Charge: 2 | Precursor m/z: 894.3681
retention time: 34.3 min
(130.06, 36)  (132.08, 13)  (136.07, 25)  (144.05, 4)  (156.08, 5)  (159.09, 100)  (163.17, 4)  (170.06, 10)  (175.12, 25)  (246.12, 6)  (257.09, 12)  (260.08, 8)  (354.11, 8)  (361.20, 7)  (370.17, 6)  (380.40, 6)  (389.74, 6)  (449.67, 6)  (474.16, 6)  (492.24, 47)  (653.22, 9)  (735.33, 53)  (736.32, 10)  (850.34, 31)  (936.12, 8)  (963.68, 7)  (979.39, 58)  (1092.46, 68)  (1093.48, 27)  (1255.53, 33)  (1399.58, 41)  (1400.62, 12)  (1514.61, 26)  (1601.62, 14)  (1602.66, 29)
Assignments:
  159.09 immonium W
  1092.46 y8
  979.39 y7
  735.33 y5
  492.24 y3
  1399.58 y11
  1255.53 y9
  850.34 y6
  1514.61 y12
  136.07 immonium Y
  175.12 y1
  260.08 int. SDG
  361.20 y2
  246.12 a2
Peptide: WSDGSYLEDQDMWR [0.99]
Molecular formula: C78H106N20O27S | Calculated monoisotopic mass: 1786.7257 Da | Error: -2.3 ppm | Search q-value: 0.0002

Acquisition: Enzyme: trypsin. Fragment ions were generated by HCD.